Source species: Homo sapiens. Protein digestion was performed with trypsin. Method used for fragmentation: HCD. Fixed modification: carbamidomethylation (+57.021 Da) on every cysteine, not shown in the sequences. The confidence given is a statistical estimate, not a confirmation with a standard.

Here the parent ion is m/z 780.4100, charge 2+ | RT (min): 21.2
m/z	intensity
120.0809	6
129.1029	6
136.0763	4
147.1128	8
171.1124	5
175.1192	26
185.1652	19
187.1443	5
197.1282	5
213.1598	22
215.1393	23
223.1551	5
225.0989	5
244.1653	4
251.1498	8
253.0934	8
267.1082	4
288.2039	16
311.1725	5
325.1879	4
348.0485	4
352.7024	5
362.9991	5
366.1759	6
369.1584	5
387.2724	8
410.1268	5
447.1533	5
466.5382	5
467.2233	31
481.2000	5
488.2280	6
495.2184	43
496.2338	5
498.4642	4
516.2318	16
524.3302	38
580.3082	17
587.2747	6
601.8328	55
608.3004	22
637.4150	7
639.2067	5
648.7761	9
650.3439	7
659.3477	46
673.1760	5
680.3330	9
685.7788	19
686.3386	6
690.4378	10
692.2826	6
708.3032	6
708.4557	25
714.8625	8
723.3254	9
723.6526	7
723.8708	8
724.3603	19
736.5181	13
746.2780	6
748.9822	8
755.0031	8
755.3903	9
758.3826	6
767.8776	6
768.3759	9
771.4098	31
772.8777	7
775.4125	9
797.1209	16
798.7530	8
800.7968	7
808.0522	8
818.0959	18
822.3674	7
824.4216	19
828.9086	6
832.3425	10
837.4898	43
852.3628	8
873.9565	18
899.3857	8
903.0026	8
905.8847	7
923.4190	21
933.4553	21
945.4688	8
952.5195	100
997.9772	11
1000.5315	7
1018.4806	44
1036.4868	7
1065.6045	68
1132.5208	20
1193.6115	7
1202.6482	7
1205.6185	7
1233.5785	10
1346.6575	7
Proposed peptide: IEDHLDEAIHVLR, probability 99%
Modifications: none
Formula: C68H110N20O22
Bond coverage: 12 of 12
Protein's organism: Homo sapiens
Neutral mass: 1558.805 Da
Order taken from the database: none
Ions assigned:
175.1192 y(1)+
185.1652 int. VL-CO
213.1598 int. VL
215.1393 a(2)+
223.1551 int. HL-CO
225.0989 int. DH-CO
251.1498 int. HL
253.0934 int. DH
288.2039 y(2)+
366.1759 int. DHL
387.2724 y(3)+
467.2233 a(4)+
481.2000 int. DHLD
495.2184 b(4)+
524.3302 y(4)+
580.3082 a(5)+
587.2747 b(10)++
601.8328 y(10)++
608.3004 b(5)+
637.4150 y(5)+
650.3439 y(11)-H2O++
659.3477 y(11)++
708.4557 y(6)+
714.8625 y(12)-H2O++
723.3254 b(6)+
723.8708 y(12)++
771.4098 parent-H2O++
837.4898 y(7)+
852.3628 b(7)+
923.4190 b(8)+
952.5195 y(8)+
1018.4806 b(9)-H2O+
1036.4868 b(9)+
1065.6045 y(9)+
1202.6482 y(10)+